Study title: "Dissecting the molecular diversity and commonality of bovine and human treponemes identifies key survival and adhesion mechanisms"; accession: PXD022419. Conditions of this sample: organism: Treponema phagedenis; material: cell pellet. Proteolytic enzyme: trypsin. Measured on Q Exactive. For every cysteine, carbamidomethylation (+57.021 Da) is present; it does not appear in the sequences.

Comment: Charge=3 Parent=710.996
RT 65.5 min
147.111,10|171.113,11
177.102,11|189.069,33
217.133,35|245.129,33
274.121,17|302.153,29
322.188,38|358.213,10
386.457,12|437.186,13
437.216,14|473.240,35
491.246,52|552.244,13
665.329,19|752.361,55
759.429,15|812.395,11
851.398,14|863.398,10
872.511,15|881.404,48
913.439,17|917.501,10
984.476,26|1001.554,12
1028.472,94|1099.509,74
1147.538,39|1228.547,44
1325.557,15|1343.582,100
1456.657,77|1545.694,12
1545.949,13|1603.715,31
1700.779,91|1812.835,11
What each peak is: y1 +K at 147.111, y5 at 665.329, y6 +S at 752.361, y7 +E at 881.404, y8 +F at 1028.472, y9 +A at 1099.509, y10 +E at 1228.547, y11 +D at 1343.582, y12 +L at 1456.657, y14 +PF at 1700.779, b2 +MG at 189.069, b3 +I at 302.153, y7-H2O at 863.398, y11-H2O at 1325.557, int. GI at 171.113, int. PF-CO at 217.133, int. PF at 245.129, int. PFL at 358.213, int. PFLD at 473.240
Interpretation: MGIEPFLDEAFESCETKK, probability 99%
Calculated monoisotopic mass: 2129.9649 Da | Share of listed intensity explained: 67% | Measured neutral mass: 2129.966 Da | Stretches of unproven order: M1-G2, P5-F6, C14-K17